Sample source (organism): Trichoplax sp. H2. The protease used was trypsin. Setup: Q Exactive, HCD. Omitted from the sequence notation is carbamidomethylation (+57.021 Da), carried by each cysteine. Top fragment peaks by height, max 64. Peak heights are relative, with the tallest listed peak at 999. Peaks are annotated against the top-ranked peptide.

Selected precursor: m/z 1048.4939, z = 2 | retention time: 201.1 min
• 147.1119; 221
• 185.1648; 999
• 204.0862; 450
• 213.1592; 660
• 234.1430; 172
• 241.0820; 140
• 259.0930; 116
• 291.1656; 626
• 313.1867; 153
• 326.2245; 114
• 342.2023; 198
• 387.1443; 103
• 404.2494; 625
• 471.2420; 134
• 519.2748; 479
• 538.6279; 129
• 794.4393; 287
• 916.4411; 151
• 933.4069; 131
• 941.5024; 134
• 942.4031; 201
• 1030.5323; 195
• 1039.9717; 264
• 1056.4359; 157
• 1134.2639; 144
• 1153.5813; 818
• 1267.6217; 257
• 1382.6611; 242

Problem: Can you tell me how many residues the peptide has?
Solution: Length: 18 residues.

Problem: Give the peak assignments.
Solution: 185.1648 (a2), 1153.5813 (y10), 213.1592 (b2), 291.1656 (y3), 404.2494 (y4), 519.2748 (y5), 794.4393 (y7), 1039.9717 (precursor-NH3++), 1267.6217 (y11), 1382.6611 (y12), 147.1119 (y1), 942.4031 (y16++), 342.2023 (b3), 234.1430 (y2), 241.0820 (int EE-H2O), 471.2420 (b4), 941.5024 (y8), 933.4069 (y16-H2O++), 259.0930 (int EE)

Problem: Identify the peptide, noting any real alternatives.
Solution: VIEEQDDNPDFFKDLGSK
How sure: 99%

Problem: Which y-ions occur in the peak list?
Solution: y1, y2, y3, y4, y5, y7, y8, y10, y11, y12 and y16.

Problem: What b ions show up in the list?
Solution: b2, b3 and b4.